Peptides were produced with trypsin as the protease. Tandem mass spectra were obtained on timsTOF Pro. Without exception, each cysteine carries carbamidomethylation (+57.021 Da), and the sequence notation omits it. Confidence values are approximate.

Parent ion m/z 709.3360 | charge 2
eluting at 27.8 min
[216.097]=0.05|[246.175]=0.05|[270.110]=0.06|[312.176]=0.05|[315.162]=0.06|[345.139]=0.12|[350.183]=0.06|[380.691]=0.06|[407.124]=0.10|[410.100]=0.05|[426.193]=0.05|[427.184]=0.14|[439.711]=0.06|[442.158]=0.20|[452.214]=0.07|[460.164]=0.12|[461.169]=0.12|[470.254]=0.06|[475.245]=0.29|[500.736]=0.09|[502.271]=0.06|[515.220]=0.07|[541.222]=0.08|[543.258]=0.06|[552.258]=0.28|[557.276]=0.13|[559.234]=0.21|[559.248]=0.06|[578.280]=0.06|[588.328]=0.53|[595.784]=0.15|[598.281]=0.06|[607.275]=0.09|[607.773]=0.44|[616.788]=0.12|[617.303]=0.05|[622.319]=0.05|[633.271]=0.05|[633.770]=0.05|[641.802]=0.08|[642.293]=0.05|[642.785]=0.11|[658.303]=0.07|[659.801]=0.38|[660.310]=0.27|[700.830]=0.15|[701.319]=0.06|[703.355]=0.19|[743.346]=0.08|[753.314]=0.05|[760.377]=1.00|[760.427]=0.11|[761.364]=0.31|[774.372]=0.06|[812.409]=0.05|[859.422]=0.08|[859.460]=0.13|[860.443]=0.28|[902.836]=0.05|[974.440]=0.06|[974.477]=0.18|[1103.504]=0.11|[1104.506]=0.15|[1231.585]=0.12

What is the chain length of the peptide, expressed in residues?
Length: 12 residues.

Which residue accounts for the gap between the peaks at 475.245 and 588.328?
The peaks are 113.083 apart, matching leucine or isoleucine (L/I) with residue mass 113.084.

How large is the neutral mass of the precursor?
1416.657 Da, which is the difference m/z − 1.00728 multiplied by 2.

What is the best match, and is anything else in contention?
1. VSQEDVGDLYHR [99%]

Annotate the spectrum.
  312.18 y2
  475.25 y3
  588.33 y4
  703.36 y5
  760.38 y6
  380.69 y6 2+
  974.48 y8
  1103.50 y9
  552.26 y9 2+
  1231.59 y10
  659.80 y11 2+
  315.16 b3
  559.23 b5
  658.30 b6
  743.35 y6-NH3
  543.26 y9-H2O 2+
  607.28 y10-H2O 2+
  607.77 y10-NH3 2+
  426.19 b4-H2O
  427.18 b4-NH3
  541.22 b5-H2O
  700.83 parent-NH3 2+
  216.10 int SQ
  345.14 int SQE
  460.16 int SQED